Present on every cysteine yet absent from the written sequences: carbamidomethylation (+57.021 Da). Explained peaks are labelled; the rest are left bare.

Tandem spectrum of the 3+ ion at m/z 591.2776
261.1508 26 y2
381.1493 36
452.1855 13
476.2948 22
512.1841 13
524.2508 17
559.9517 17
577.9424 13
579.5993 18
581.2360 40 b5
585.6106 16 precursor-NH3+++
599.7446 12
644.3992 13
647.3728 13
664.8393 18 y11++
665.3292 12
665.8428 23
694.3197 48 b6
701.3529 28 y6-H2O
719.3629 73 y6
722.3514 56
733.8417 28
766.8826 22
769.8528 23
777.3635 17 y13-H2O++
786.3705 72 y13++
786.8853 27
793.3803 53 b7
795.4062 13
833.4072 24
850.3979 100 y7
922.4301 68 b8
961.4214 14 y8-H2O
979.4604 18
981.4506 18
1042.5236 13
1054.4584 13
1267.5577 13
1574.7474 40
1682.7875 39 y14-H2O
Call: AEDQHLVEMEDTLNK
Match confidence: secure
Modifications: none
Calculated monoisotopic mass: 1770.8094 Da
Intensity explained: 54%
Cleavages seen: 8 of 14
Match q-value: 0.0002
From protein: CAP-Gly domain-containing linker protein 1 (CLIP1, P30622)
Protein positions: 720-734
Protein's organism: Homo sapiens

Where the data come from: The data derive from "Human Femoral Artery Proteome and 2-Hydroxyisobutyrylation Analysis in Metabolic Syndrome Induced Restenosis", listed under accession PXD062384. Material from Homo sapiens was analysed. The protease used was trypsin. The measurements were made on timsTOF Pro. The peak lists were processed by MaxQuant, which moves fragments of known charge to their 1+ m/z.